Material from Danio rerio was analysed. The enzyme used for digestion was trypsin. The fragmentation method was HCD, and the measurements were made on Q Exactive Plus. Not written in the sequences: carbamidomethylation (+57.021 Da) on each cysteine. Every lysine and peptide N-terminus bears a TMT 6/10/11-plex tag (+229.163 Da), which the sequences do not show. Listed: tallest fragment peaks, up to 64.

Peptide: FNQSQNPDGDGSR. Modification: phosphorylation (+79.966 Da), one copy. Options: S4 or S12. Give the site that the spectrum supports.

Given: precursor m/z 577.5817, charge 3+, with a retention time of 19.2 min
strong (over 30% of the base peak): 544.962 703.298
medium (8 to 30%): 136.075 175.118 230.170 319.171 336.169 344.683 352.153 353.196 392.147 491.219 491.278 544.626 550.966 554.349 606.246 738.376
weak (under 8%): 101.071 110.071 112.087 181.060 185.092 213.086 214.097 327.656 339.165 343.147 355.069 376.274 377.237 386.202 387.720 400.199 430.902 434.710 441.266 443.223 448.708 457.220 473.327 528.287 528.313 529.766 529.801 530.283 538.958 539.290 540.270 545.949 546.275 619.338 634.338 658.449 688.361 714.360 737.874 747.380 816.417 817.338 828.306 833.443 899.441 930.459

The modification is assigned to S4: FNQS[Phospho]QNPDGDGSR. Agreement with y3 at 319.171, y5 at 491.219 and y7 at 703.298 is found for S4 but not for S12.

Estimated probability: 99%
Fragment matches:
175.118  y1
319.171  y3
491.219  y5
606.246  y6
703.298  y7
352.153  y7^2
817.338  y8
377.237  b1
491.278  b2
619.338  b3
343.147  y7-H2O^2
688.361  b4-H3PO4
816.417  b5-H3PO4
930.459  b6-H3PO4
101.071  immonium Q
112.087  immonium R-NH3
230.170  tag ion